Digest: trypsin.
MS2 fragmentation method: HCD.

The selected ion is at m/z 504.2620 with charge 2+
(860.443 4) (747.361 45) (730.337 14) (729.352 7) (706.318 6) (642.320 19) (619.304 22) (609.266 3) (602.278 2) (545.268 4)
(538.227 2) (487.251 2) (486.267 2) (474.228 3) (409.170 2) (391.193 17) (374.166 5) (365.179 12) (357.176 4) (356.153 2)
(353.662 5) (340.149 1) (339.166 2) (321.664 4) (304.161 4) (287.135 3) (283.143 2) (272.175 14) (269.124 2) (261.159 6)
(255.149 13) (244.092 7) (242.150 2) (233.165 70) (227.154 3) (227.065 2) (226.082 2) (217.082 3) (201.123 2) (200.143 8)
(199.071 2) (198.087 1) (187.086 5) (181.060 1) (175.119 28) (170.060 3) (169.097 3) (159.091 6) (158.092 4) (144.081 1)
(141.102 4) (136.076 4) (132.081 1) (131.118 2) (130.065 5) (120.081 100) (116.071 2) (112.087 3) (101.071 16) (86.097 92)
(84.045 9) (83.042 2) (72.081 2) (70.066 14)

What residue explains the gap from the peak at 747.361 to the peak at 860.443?
The two peaks differ by 113.082; this matches leucine or isoleucine (L/I), residue mass 113.084.

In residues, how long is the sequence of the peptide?
A total of 8 residues.

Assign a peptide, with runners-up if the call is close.
FIQDLSER, probability 99%

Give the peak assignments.
y1 175.119 | y2 304.161 | y3 391.193 | y5 619.304 | y6 747.361 | y7 860.443 | b2 261.159 | y1-NH3 158.092 | y2-NH3 287.135 | y3-NH3 374.166 | y4-H2O 486.267 | y4-NH3 487.251 | y5-NH3 602.278 | y6-H2O 729.352 | y6-NH3 730.337 | y6-H2O++ 365.179 | a2 233.165 | internal SE-H2O 199.071 | internal LS 201.123 | internal SE 217.082 | internal IQ 242.150 | internal QD 244.092 | internal IQD 357.176 | imm. E-H2O 84.045 | imm. L/I 86.097 | imm. Q 101.071 | imm. R-NH3 112.087 | imm. F 120.081

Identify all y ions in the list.
y1, y2, y3, y5, y6 and y7.

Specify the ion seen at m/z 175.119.
The annotation at m/z 175.119 is y1, which stands for the last residue (R), charge 1+.

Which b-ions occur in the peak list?
b2.

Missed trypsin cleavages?
No, none.